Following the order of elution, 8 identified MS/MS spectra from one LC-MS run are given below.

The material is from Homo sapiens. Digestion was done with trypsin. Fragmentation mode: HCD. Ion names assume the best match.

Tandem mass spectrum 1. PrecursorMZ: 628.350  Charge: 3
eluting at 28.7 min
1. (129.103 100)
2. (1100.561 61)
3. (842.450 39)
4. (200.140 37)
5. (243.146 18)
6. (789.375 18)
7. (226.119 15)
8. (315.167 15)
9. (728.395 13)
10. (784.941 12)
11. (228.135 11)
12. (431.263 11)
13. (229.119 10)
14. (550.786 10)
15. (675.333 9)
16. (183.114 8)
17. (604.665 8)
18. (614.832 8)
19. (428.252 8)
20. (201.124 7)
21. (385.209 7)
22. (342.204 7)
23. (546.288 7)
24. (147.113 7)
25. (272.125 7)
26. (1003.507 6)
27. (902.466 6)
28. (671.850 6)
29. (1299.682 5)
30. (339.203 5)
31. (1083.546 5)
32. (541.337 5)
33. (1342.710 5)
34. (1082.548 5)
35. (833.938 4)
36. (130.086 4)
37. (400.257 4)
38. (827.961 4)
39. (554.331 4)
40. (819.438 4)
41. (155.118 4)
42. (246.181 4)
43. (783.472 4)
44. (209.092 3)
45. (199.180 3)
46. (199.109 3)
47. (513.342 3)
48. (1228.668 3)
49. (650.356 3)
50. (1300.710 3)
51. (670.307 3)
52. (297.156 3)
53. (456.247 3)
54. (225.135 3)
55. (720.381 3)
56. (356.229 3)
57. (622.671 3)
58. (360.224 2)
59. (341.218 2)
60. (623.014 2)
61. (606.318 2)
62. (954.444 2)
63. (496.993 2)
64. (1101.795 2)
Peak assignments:
y1-H2O: 129.103
y10: 1100.561
y15²⁺: 842.450
b2: 200.140
int. NK: 243.146
y7: 789.375
b3: 315.167
y13²⁺: 728.395
y14²⁺: 784.941
int. IN: 228.135
y4: 431.263
int. N[Deamidated]I: 229.119
y10²⁺: 550.786
y6: 675.333
b2-NH3: 183.114
y16³⁺: 604.665
y11²⁺: 614.832
b4: 428.252
int. N[Deamidated]I-CO: 201.124
int. N[Deamidated]II: 342.204
y5: 546.288
y1: 147.113
y9: 1003.507
y8: 902.466
y12²⁺: 671.850
y10-NH3: 1083.546
b5: 541.337
y12: 1342.710
y10-H2O: 1082.548
y15-NH3²⁺: 833.938
y1-NH3: 130.086
a4: 400.257
b15²⁺: 819.438
y2: 246.181
b7: 783.472
int. PT: 199.109
a5: 513.342
y11: 1228.668
int. PTINED: 670.307
b3-H2O: 297.156
int. N[Deamidated]IIN: 456.247
int. INK: 356.229
prec-NH3³⁺: 622.671
y3: 360.224
int. IIN: 341.218
y11-NH3²⁺: 606.318
Sequence: AKN[Deamidated]IINKPTINEDANVK (confidence 99%)

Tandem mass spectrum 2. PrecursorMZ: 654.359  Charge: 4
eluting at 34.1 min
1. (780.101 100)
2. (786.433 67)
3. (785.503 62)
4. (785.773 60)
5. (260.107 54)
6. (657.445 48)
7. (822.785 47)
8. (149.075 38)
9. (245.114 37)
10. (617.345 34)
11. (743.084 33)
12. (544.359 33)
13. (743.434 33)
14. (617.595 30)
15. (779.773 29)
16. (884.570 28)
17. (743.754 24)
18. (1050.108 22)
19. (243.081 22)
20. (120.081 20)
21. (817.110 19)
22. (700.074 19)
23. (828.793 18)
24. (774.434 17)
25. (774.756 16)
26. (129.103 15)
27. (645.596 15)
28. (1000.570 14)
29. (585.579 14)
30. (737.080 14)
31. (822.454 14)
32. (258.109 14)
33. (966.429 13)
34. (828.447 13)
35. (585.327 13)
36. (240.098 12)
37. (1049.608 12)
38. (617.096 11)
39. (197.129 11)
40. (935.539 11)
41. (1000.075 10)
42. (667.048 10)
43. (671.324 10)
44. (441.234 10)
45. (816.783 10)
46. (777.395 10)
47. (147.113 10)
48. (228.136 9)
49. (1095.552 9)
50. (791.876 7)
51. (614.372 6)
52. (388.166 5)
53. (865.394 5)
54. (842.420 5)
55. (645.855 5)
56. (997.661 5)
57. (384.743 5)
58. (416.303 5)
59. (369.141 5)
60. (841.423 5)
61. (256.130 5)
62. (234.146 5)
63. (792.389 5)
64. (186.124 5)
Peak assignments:
y6: 785.503
y19³⁺: 785.773
b2: 260.107
y5: 657.445
y18³⁺: 743.084
y4: 544.359
y7: 884.570
y17²⁺ M+1: 1050.108
b2-NH3: 243.081
y17³⁺: 700.074
y1-H2O: 129.103
y16²⁺ M+1: 1000.570
y17²⁺: 1049.608
y15²⁺: 935.539
y16²⁺: 1000.075
y16³⁺: 667.048
y1: 147.113
y10²⁺: 614.372
b3: 388.166
y8: 997.661
y6-NH3²⁺: 384.743
y3: 416.303
Sequence: MQQEVETQRKETEIVQLQIRK (confidence 99%)

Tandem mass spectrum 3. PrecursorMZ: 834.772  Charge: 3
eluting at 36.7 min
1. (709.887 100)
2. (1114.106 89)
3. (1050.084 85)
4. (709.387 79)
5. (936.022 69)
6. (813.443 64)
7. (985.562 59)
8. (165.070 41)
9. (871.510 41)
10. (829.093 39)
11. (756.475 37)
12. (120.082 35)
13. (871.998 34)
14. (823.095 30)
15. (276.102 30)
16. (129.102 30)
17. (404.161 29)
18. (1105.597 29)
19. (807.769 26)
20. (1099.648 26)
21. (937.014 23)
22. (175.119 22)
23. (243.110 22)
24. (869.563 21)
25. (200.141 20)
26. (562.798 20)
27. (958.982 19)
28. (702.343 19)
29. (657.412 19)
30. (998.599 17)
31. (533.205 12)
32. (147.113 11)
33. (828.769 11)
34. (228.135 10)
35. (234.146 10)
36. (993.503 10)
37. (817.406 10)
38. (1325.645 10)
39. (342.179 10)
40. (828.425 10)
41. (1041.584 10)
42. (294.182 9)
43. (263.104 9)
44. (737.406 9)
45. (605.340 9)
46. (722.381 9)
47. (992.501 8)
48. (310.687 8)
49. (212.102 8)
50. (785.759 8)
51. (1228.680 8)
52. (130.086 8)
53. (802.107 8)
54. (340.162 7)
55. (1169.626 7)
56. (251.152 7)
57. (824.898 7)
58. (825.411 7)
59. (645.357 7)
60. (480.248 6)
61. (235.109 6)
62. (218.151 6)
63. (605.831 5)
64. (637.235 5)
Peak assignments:
y18²⁺: 1114.106
y17²⁺: 1050.084
y15²⁺: 936.022
prec-CH4SO³⁺: 813.443
y16²⁺: 985.562
y14²⁺: 871.510
prec-NH3³⁺: 829.093
y6: 756.475
b2: 276.102
b3: 404.161
y18-NH3²⁺: 1105.597
y9: 1099.648
y1: 175.119
y7: 869.563
int. VQ-CO: 200.141
b11²⁺: 702.343
y5: 657.412
y8: 998.599
b4: 533.205
prec-H2O³⁺: 828.769
int. VQ: 228.135
b2-CH4SO: 212.102
y19³⁺: 785.759
y10: 1228.680
b3-CH4SO: 340.162
y19-NH3²⁺: 1169.626
y10-H2O²⁺: 605.831
Sequence: M[Oxidation]QQEVETQRKETEIVQLQIR (confidence 99%)

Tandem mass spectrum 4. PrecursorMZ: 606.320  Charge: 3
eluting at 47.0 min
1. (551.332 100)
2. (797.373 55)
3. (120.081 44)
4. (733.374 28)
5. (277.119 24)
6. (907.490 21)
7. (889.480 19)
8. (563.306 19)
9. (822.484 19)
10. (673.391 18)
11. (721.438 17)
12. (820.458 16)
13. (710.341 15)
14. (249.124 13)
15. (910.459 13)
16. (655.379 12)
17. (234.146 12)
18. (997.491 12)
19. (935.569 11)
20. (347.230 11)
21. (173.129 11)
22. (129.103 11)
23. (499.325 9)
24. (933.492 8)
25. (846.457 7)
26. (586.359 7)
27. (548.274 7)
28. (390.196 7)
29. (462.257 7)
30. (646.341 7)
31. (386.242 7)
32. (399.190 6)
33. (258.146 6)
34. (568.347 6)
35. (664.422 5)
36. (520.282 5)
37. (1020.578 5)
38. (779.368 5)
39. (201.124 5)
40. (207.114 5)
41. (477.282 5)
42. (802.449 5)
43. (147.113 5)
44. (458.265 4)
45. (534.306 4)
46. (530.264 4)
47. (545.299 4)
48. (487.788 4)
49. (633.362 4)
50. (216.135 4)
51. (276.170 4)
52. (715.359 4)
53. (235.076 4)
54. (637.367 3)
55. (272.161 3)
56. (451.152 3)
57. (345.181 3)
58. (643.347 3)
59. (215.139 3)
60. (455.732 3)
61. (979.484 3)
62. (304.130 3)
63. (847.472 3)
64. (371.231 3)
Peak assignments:
y7: 797.373
imm F: 120.081
y7-CH4SO: 733.374
b9: 907.490
b9-H2O: 889.480
y5: 563.306
b7: 673.391
b8: 820.458
y6: 710.341
y8: 910.459
b7-H2O: 655.379
y2: 234.146
y9: 997.491
y3: 347.230
int. LS-CO: 173.129
y1-H2O: 129.103
b5: 499.325
y9-CH4SO: 933.492
y8-CH4SO: 846.457
b6: 586.359
y4: 462.257
y6-CH4SO: 646.341
b4: 386.242
y7²⁺: 399.190
int. SGL: 258.146
b6-H2O: 568.347
b10: 1020.578
y7-H2O: 779.368
int. LS: 201.124
b8-H2O: 802.449
y1: 147.113
y5-H2O: 545.299
b2: 216.135
int. SM[Oxidation]: 235.076
int. SM[Oxidation]TD: 451.152
y8²⁺: 455.732
y9-H2O: 979.484
int. SGLL: 371.231
Sequence: KSGLLSSFSLSM[Oxidation]TDLSK (confidence 99%)

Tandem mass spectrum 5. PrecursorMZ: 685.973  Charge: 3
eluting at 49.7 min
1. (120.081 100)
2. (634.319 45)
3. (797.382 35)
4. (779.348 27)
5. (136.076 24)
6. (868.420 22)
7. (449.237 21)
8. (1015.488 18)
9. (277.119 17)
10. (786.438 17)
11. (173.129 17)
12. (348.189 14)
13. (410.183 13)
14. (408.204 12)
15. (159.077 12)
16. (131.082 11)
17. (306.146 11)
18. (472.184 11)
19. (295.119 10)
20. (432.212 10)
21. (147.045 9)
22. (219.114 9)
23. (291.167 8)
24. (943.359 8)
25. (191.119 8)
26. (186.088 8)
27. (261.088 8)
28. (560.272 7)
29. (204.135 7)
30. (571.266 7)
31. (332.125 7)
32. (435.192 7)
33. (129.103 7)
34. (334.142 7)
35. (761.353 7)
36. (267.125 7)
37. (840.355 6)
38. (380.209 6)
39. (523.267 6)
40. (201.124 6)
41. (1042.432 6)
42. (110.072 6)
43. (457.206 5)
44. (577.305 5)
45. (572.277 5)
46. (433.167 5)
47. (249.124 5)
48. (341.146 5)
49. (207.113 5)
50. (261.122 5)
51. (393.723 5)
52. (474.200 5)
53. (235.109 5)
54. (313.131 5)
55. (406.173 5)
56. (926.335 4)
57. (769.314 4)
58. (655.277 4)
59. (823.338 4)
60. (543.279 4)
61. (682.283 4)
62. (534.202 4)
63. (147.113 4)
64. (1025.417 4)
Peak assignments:
imm F: 120.081
y7: 634.319
y8: 797.382
imm Y: 136.076
y9: 868.420
y5: 449.237
y10: 1015.488
int. FE: 277.119
y4: 348.189
int. TG: 159.077
int. TG-CO: 131.082
y5-NH3: 432.212
b2: 219.114
y3: 291.167
a2: 191.119
int. GQ: 186.088
y6-NH3: 560.272
y2: 204.135
y1-H2O: 129.103
int. FEG: 334.142
int. FE-CO: 249.124
int. AY-CO: 207.113
int. AY: 235.109
y1: 147.113
Sequence: AFEGFN[Deamidated]TC[Carbamidomethyl]LFAYGQTGSGK (confidence 85%); else AFEGFNTC[Carbamidomethyl]LFAYGQTGSGK selected as M+1 (confidence 5%)

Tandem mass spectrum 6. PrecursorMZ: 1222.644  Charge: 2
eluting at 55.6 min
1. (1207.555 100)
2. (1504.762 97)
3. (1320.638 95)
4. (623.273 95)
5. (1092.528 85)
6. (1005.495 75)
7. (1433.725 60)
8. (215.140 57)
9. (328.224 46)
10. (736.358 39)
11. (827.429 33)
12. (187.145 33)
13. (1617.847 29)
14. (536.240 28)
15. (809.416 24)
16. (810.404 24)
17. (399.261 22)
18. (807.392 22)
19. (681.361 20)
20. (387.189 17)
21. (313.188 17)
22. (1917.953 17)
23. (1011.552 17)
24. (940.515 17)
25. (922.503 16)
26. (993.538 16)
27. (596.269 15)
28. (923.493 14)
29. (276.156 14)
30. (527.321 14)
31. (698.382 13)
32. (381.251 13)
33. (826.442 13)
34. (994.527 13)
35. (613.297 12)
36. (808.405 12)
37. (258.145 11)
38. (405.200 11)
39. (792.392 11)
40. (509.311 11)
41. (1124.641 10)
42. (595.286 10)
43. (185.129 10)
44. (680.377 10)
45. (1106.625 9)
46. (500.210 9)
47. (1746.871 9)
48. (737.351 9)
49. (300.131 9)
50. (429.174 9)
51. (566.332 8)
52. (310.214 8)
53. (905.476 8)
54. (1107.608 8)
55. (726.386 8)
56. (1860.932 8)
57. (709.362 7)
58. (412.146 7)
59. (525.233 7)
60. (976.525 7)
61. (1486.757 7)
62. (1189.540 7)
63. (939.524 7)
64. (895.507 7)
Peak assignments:
y11: 1207.555
y14: 1504.762
y12: 1320.638
y5: 623.273
y10: 1092.528
y9: 1005.495
y13: 1433.725
b2: 215.140
b3: 328.224
y6: 736.358
b8: 827.429
a2: 187.145
y15: 1617.847
y4: 536.240
b8-NH3: 810.404
b4: 399.261
y7: 807.392
b7-NH3: 681.361
y3-H2O: 387.189
int. LAQ: 313.188
y18: 1917.953
b10: 1011.552
b9: 940.515
b9-H2O: 922.503
b10-H2O: 993.538
b9-NH3: 923.493
y2: 276.156
b5: 527.321
b7: 698.382
b4-H2O: 381.251
b10-NH3: 994.527
y2-H2O: 258.145
y3: 405.200
b5-H2O: 509.311
b11: 1124.641
int. LA: 185.129
b7-H2O: 680.377
b11-H2O: 1106.625
int. QGN: 300.131
int. QGNQ[Deamidated]: 429.174
b6-H2O: 566.332
b3-H2O: 310.214
b11-NH3: 1107.608
y17: 1860.932
y14-H2O: 1486.757
y11-H2O: 1189.540
Sequence: TLLAQGNQ[Deamidated]IALLDSPTALSMEEK (confidence 98%)

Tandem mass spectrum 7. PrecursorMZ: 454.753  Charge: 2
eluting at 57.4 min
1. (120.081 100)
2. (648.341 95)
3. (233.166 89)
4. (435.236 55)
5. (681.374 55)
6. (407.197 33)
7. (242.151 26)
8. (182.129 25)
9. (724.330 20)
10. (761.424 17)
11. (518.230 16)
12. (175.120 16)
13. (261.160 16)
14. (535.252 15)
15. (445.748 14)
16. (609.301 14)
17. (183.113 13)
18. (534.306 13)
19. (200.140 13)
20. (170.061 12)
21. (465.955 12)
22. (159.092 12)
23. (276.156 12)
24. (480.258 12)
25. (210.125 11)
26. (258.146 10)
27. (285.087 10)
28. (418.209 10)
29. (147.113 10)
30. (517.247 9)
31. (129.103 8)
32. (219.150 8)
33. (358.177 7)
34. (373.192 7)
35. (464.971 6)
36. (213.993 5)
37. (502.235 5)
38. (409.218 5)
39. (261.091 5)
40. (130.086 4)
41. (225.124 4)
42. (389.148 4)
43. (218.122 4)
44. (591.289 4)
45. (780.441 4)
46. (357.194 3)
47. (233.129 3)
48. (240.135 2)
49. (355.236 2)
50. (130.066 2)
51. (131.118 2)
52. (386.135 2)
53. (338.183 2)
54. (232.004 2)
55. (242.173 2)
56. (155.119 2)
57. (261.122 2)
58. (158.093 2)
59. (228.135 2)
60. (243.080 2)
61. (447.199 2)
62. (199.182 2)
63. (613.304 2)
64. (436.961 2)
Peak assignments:
imm F: 120.081
y5: 648.341
a2: 233.166
y3: 407.197
int. IQ: 242.151
y6: 761.424
y4-NH3: 518.230
b2: 261.160
y4: 535.252
prec-H2O²⁺: 445.748
y2: 276.156
y2-H2O: 258.146
y1: 147.113
y4-H2O: 517.247
y1-H2O: 129.103
int. IQM: 373.192
int. IQME: 502.235
int. ME: 261.091
y1-NH3: 130.086
int. QME: 389.148
int. IIQ: 355.236
int. ME-H2O: 243.080
Sequence: FIIQMEK (confidence 99%)

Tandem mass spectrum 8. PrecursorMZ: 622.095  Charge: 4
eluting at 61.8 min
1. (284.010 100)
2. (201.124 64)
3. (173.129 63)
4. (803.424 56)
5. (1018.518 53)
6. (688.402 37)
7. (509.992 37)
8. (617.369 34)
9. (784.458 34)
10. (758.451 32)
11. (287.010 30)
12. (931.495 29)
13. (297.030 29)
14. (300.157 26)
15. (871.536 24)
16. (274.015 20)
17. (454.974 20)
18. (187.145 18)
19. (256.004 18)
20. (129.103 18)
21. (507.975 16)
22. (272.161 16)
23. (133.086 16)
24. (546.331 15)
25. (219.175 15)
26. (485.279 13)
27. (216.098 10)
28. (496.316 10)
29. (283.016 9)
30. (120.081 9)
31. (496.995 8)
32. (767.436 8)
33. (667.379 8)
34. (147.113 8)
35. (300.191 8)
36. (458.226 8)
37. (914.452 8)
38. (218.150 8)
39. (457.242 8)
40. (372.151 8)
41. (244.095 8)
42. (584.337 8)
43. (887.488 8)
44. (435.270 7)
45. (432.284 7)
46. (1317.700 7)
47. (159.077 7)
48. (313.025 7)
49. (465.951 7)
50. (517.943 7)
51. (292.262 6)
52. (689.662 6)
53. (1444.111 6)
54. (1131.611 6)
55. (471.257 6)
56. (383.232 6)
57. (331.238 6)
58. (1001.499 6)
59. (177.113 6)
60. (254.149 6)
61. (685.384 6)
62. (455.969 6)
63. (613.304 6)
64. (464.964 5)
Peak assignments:
b2: 201.124
a2: 173.129
y8: 803.424
y10: 1018.518
y7: 688.402
y6: 617.369
b8: 784.458
y9: 931.495
int. LAD: 300.157
y1-H2O: 129.103
int. TLG: 272.161
y5: 546.331
int. SQ: 216.098
b5-H2O: 496.316
b8-NH3: 767.436
b7-H2O: 667.379
y1: 147.113
b3: 300.191
y9-NH3: 914.452
y2: 218.150
y9-H2O²⁺: 457.242
int. DAAN: 372.151
int. QD: 244.095
y4: 432.284
int. SA: 159.077
y11: 1131.611
b4-H2O: 383.232
y3: 331.238
y10-NH3: 1001.499
int. TLG-H2O: 254.149
b7: 685.384
Sequence: SLVTLGNVISALADLSQDAANTLAK (confidence 99%)